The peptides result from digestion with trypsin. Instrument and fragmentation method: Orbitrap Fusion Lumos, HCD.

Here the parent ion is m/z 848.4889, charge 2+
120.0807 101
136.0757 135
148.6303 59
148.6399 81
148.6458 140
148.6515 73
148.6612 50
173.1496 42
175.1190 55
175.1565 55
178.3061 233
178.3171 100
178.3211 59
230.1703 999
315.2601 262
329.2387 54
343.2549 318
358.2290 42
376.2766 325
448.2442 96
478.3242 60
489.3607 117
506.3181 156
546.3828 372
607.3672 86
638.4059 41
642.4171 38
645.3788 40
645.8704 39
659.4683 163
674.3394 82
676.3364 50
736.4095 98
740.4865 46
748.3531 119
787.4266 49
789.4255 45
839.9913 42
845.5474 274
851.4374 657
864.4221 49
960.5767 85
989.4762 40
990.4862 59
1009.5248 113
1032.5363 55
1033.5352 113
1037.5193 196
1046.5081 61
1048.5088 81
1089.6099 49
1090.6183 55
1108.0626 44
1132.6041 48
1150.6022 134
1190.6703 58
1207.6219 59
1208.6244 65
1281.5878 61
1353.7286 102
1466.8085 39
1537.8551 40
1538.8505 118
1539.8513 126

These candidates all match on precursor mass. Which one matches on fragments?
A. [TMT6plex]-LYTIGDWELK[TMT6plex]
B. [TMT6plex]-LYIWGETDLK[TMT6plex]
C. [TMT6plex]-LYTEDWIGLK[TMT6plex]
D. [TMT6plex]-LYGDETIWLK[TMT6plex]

C, sequence [TMT6plex]-LYTEDWIGLK[TMT6plex]. For the b and y ions, the match counts are 9 for A, 7 for B, 17 for C and 7 for D.

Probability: 99%
Assigned peaks: immonium Y at 136.0757; tag ion at 230.1703; a(1) at 315.2601; b(1) at 343.2549; y(1) at 376.2766; a(2) at 478.3242; y(2) at 489.3607; b(2) at 506.3181; y(3) at 546.3828; b(3) at 607.3672; y(4) at 659.4683; b(4) at 736.4095; y(5) at 845.5474; b(5) at 851.4374; y(6) at 960.5767; a(6) at 1009.5248; b(6) at 1037.5193; y(7) at 1089.6099; y(7) iso1 at 1090.6183; b(7) at 1150.6022; y(8) at 1190.6703; b(8) at 1207.6219; b(8) iso1 at 1208.6244; y(9) at 1353.7286